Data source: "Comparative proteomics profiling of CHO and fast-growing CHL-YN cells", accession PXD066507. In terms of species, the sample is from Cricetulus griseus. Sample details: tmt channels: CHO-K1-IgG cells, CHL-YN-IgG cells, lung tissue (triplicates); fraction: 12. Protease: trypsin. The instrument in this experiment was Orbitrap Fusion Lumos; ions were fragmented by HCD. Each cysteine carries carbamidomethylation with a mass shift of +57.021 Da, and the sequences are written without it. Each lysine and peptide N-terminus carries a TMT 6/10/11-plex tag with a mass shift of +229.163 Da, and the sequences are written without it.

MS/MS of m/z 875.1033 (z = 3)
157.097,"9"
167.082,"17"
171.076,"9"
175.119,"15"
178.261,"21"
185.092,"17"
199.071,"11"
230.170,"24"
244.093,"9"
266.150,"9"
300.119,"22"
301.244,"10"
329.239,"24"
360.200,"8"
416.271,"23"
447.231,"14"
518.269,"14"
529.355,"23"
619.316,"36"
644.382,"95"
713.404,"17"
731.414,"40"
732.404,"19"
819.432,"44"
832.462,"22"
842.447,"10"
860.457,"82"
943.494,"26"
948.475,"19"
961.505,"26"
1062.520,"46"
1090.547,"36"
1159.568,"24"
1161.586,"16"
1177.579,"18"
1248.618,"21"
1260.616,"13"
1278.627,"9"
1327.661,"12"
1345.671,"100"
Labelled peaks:
175.12 → y(1) +R
360.20 → y(3) +GQ
447.23 → y(4) +S
518.27 → y(5) +A
619.32 → y(6) +T
732.40 → y(7) +I
819.43 → y(8) +S
948.48 → y(9) +E
1062.52 → y(10) +N
1161.59 → y(11) +V
1248.62 → y(12) +S
1345.67 → y(13) +P
329.24 → b(1) +V
416.27 → b(2) +S
529.36 → b(3) +I
644.38 → b(4) +D
731.41 → b(5) +S
860.46 → b(6) +E
961.51 → b(7) +T
1090.55 → b(8) +E
1177.58 → b(9) +S
1278.63 → b(10) +T
1327.66 → y(13)-H2O
713.40 → b(5)-H2O
842.45 → b(6)-H2O
943.49 → b(7)-H2O
1159.57 → b(9)-H2O
1260.62 → b(10)-H2O
301.24 → a(1)
832.46 → a(6)
157.10 → internal PS-CO
167.08 → internal PS-H2O
185.09 → internal PS
244.09 → internal NE
230.17 → tag ion
Proposed peptides:
1) VSIDSETESTPSVNESITASGQR (99%)
Molecular formula: C104[13C]4H180N29[15N]O45
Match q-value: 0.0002